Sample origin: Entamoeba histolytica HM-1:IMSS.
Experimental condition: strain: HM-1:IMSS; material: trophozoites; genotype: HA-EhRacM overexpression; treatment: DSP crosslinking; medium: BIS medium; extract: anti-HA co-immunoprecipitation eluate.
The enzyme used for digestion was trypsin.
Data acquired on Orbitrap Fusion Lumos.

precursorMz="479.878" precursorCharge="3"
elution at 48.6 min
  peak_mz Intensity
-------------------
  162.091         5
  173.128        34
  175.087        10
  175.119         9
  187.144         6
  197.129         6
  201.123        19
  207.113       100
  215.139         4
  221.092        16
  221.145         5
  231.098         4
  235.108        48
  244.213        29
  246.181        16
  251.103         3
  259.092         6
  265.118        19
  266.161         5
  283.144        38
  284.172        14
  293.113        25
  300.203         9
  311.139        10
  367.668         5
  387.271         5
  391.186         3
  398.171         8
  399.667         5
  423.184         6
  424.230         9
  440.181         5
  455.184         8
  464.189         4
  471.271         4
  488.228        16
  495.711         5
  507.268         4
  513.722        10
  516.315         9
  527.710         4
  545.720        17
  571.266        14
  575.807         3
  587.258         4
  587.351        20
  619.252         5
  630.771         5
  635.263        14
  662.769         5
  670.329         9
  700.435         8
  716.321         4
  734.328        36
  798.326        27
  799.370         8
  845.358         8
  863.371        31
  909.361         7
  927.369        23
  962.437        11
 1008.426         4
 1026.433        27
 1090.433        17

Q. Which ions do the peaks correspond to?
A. 284.172 y2 +HK, 488.228 y4 +GM[Oxidation], 635.263 y5 +M[Oxidation], 798.326 y6 +Y, 399.667 y6 2+, 927.369 y7 +E, 464.189 y7 2+, 1090.433 y8 +Y, 545.720 y8 2+, 619.252 y9 2+ +F, 662.769 y10 2+ +S, 201.123 b2 +IS, 266.161 y2-H2O, 424.230 y4-CH4SO, 571.266 y5-CH4SO, 734.328 y6-CH4SO, 367.668 y6-CH4SO 2+, 863.371 y7-CH4SO, 909.361 y7-H2O, 455.184 y7-H2O 2+, 1026.433 y8-CH4SO, 513.722 y8-CH4SO 2+, 587.258 y9-CH4SO 2+, 630.771 y10-CH4SO 2+, 173.128 a2, 398.171 internal SFY, 440.181 internal FYE

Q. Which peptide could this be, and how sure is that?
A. ISFYEYM[Oxidation]GM[Oxidation]HK, secure

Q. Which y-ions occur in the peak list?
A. y2, y4, y5, y6, y7, y8, y9 and y10.